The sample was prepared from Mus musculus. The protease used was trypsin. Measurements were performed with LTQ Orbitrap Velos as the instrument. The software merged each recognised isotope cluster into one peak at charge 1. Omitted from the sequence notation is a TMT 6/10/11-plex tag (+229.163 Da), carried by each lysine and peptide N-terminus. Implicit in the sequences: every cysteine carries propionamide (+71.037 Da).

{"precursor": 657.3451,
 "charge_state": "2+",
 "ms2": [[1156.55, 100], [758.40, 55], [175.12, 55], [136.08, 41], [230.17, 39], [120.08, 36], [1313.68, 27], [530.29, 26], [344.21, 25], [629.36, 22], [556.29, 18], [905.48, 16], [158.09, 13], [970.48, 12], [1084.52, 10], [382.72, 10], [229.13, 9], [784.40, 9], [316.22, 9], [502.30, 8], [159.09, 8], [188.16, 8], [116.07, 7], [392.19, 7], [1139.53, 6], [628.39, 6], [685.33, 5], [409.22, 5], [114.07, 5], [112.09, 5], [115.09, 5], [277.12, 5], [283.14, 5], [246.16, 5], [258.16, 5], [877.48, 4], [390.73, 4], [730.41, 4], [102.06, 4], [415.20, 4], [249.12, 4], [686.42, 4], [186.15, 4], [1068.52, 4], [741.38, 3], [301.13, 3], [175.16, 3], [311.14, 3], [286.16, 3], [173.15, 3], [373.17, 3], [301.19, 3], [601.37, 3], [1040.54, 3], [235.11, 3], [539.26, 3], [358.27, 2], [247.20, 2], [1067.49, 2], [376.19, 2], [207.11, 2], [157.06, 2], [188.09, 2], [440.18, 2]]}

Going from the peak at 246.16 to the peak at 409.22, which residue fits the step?
That is a gap of 163.06, so it matches tyrosine (Y) (residue mass 163.06).

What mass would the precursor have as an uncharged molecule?
(m/z − 1.00728) × 2 = 1312.676 Da.

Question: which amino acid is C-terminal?
R, that is, arginine.

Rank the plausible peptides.
NWVEFYAR (almost certain)

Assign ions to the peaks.
mz,ion
175.12,y1 +R
246.16,y2 +A
409.22,y3 +Y
556.29,y4 +F
685.33,y5 +E
784.40,y6 +V
970.48,y7 +W
344.21,b1 +N
530.29,b2 +W
629.36,b3 +V
758.40,b4 +E
905.48,b5 +F
158.09,y1-NH3
229.13,y2-NH3
392.19,y3-NH3
539.26,y4-NH3
741.38,b4-NH3
316.22,a1
502.30,a2
601.37,a3
730.41,a4
877.48,a5
207.11,internal YA-CO
235.11,internal YA
249.12,internal EF-CO
258.16,internal WV-CO
277.12,internal EF
283.14,internal FY-CO
286.16,internal WV
311.14,internal FY
376.19,internal VEF
415.20,internal WVE
440.18,internal EFY
102.06,immonium E
112.09,immonium R-NH3
120.08,immonium F
136.08,immonium Y
159.09,immonium W
230.17,cleaved tag

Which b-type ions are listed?
b1, b2, b3, b4 and b5.

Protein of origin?
Ketosamine-3-kinase (Fn3krp, Q8K274), residues 163 to 170.

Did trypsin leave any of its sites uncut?
Zero missed sites.